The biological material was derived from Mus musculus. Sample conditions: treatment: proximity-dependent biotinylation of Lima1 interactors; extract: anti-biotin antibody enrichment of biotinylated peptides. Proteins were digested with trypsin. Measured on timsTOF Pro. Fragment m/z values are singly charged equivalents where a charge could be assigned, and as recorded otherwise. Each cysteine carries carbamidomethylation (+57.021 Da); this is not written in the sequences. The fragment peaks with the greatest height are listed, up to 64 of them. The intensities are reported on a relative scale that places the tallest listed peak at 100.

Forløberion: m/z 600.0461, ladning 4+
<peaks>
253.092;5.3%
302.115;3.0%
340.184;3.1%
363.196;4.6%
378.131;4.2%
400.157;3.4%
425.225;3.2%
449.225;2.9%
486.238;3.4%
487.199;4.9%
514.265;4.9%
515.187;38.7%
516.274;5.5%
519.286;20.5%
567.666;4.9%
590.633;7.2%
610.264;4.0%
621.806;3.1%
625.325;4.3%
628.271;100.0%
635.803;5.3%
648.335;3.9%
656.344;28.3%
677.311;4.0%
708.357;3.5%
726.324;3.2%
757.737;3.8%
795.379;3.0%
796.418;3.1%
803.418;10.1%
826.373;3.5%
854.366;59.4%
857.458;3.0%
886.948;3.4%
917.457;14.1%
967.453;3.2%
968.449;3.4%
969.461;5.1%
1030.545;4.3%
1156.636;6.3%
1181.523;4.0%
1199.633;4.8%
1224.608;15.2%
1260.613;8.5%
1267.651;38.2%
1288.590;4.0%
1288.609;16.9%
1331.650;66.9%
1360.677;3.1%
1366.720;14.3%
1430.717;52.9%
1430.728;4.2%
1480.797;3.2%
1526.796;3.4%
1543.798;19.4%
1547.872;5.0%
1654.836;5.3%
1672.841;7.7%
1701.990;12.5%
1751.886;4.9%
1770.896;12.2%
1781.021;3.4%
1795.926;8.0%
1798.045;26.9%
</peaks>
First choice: HDFDLPELVAT[Dehydrated]M[Oxidation]LNFHGVSTR (probable)
Molecular formula: C107H161N29O32S
Theoretical neutral mass: 2396.1583 Da
Precursor error: -1.3 ppm
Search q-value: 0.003
Residues whose order the peaks leave open: H1-D2, T11-M12, S19-R21
Assignments: b5 628.271; y12 1331.650; b7 854.366; y13 1430.717; b4 515.187; y12-CH4SO 1267.651; y6 656.344; y5 519.286; y14 1543.798; y13-CH4SO 1366.720; y8 917.457; y7 803.418; y11 1260.613; y15 1672.841; y16+++ 590.633; y15-H2O 1654.836; b2 253.092; y16-H2O 1751.886; y3 363.196; y9 1030.545; internal-DFD 378.131; b5-H2O 610.264; a7 826.373; b3 400.157; b17++ 968.449; b8 967.453; internal-LPE 340.184; y11-H2O++ 621.806; internal-AT[Dehydrated]M[Oxidation] 302.115